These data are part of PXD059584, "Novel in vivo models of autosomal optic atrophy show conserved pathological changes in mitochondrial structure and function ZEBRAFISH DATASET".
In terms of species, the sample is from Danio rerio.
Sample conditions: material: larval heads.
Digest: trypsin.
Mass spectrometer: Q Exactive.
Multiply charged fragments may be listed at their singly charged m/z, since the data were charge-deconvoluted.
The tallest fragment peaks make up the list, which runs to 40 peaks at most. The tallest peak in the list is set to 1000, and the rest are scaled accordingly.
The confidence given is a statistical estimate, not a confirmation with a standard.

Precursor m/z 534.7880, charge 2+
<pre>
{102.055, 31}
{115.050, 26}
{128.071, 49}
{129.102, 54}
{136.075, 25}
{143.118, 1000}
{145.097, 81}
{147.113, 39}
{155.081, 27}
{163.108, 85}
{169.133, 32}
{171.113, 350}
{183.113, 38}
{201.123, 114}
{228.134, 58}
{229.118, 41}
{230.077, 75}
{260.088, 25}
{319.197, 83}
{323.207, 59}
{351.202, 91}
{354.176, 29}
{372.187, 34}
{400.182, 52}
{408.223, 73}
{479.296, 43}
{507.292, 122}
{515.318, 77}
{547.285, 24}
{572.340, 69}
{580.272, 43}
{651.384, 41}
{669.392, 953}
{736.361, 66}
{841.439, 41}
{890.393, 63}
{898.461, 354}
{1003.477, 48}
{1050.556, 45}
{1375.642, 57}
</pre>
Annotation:
147.113	y1
515.318	y5
572.340	y6
669.392	y7
841.439	y9
898.461	y10
171.113	b2
228.134	b3
400.182	b5
129.102	y1-18
143.118	a2
372.187	a5
115.050	int(GG)
155.081	int(PG)
230.077	int(GGD)
Best hit: GLGGDPGP(ox)VGVK (confidence 0.30)